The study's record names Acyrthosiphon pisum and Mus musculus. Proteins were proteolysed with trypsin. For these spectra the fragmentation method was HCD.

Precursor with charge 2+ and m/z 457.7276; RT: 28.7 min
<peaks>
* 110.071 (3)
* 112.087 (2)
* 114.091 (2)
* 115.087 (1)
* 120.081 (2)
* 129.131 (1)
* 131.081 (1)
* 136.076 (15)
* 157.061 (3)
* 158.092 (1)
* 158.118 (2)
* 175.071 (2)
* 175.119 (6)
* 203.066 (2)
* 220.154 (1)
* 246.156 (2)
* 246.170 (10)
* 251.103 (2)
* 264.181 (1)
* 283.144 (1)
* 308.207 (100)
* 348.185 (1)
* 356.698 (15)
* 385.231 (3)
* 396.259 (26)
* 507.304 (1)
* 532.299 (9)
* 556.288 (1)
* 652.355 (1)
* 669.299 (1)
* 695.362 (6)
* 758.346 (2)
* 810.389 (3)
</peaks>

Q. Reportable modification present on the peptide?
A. No modifications to list.

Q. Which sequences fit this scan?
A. {"SDYFRAR": 0.90}

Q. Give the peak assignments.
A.
mz,ion
112.087,Imm-R-NH3
120.081,Imm-F
136.076,Imm-Y
158.092,y1-NH3
175.071,a2
175.119,y1
203.066,b2
246.156,y2
348.185,y5-NH3²⁺
356.698,y5²⁺
385.231,y3-NH3
532.299,y4-NH3
669.299,b5
695.362,y5-NH3
810.389,y6-NH3

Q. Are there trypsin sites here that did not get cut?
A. Missed sites: 1, after R5.

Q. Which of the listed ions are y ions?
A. y1, y2 and y5.